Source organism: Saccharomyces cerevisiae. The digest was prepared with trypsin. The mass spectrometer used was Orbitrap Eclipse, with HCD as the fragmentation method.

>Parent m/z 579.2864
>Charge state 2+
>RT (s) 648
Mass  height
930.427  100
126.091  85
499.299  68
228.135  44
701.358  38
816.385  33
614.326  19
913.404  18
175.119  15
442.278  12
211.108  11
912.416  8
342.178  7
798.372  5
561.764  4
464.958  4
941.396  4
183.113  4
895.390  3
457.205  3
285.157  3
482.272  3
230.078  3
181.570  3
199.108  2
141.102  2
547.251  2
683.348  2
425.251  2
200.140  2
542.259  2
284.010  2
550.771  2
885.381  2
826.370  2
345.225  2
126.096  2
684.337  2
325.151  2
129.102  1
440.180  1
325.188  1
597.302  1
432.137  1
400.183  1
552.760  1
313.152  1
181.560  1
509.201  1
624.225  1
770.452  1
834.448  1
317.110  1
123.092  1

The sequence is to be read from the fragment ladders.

In neutral form, the 2+ precursor at m/z 579.2864 has a mass of 1156.558 Da.

Reading the y ions from the C-terminus, with water plus a proton (19.018) as the start:
y1 175.119: +156.101 = R
y ion 345.225: +170.106 = a gap, perhaps A + V, or G + L/I
y ion 442.278: +97.053 = P
y ion 499.299: +57.021 = G
y ion 614.326: +115.027 = D
y ion 701.358: +87.032 = S
y ion 816.385: +115.027 = D
y ion 930.427: +114.042 = N
Delta mass, final y ion to intact peptide (MH+): 227.14 = a gap, perhaps A + R, or L/I + N, or Q + V

Stepping through the b ions from the N-terminus, beginning from a proton (1.007):
b2 228.135: +227.128 = a gap, perhaps A + R, or L/I + N, or Q + V
b3 342.178: +114.043 = N
b4 457.205: +115.027 = D

The steps fix [227.128]NDSDGP[170.106]R, where a mass stands for residues that they leave open.

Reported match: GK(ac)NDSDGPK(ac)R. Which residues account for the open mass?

GK(ac) accounts for the 227.128 gap (calc. 227.127).
K(ac) accounts for the 170.106 gap (calc. 170.106).
The whole peptide comes to 1156.547 Da, against 1156.558 measured.

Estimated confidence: 90%
Peak labels: K(ac)-NH3 immonium 126.09, y1 175.12, a2 200.14, b2-NH3 211.11, b2 228.14, internal-ND 230.08, internal-K(ac)N 285.16, internal-NDS 317.11, b3-NH3 325.15, internal-GPK(ac) 325.19, b3 342.18, y2 345.23, y7-NH3^2+ 400.18, y3-NH3 425.25, internal-NDSD 432.14, b4-NH3 440.18, y3 442.28, b4 457.21, y4-NH3 482.27, y4 499.30, y9-NH3^2+ 542.26, y9^2+ 550.77, y5-NH3 597.30, y5 614.33, y6-H2O 683.35, y6-NH3 684.34, y6 701.36, y7-H2O 798.37, y7 816.39, y8-H2O 912.42, y8-NH3 913.40, y8 930.43